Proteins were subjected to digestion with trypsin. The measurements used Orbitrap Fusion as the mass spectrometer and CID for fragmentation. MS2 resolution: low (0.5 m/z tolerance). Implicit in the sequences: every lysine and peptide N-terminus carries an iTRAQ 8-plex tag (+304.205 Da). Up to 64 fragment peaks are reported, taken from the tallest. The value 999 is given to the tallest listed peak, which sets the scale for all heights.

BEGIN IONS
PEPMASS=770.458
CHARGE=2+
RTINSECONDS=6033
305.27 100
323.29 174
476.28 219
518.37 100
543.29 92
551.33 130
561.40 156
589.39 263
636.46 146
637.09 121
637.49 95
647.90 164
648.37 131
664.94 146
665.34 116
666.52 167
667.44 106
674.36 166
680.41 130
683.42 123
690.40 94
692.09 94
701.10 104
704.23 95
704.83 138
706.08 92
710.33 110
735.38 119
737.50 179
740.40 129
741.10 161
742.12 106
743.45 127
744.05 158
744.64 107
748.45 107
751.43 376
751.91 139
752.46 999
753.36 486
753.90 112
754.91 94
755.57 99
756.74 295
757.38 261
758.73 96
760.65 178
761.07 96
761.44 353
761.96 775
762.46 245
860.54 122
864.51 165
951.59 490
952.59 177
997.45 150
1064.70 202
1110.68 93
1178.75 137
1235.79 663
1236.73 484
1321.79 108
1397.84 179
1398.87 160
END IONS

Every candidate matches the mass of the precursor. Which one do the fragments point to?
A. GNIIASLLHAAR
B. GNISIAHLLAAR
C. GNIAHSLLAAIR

B
How many b and y ions match? 9 for A, 14 for B and 10 for C.

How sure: 0.99
Peak assignments: b2 476.28 | y5 543.29 | a3 561.40 | b3 589.39 | a4 648.37 | y6 680.41 | y7 751.43 | p-H2O 2+ 761.44 | b6 860.54 | y8 864.51 | y9 951.59 | y9 M+1 952.59 | b7 997.45 | y10 1064.70 | b8 1110.68 | y11 1178.75